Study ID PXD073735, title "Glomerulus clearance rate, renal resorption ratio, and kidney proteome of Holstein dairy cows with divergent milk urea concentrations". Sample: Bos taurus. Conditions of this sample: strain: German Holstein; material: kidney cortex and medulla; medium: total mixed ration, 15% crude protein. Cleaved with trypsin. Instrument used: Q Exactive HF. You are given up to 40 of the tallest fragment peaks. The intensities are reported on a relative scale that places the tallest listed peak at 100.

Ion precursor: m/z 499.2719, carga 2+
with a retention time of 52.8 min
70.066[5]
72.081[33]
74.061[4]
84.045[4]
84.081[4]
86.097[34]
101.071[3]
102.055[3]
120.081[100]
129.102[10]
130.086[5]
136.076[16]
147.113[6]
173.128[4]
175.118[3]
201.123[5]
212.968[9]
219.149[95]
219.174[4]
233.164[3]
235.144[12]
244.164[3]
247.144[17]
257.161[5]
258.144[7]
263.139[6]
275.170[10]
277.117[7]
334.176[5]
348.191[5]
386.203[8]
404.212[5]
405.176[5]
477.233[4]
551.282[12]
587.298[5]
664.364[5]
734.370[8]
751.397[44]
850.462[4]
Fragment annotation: 120.081 immonium F, 219.149 a2+, 751.397 y6+, 86.097 immonium L/I, 72.081 immonium V, 247.144 b2+, 551.282 y4+, 275.170 y2+, 129.102 y1-H2O+, 734.370 y6-NH3+, 386.203 y3-H2O+, 277.117 internal FE, 258.144 y2-NH3+, 147.113 y1+, 201.123 internal SL, 348.191 internal SLF, 404.212 y3+, 130.086 y1-NH3+, 664.364 y5+, 257.161 y2-H2O+, 334.176 b3+, 405.176 internal FEQ, 84.081 immonium K-NH3, 84.045 immonium E-H2O, 477.233 internal SLFE, 173.128 internal SL-CO, 850.462 y7+, 101.071 immonium Q, 102.055 immonium E
Peptide matches:
1. FVSLFEQK - near certain
Bond coverage: 7 of 7
Organism: Bos taurus
Measured neutral mass: 996.529 Da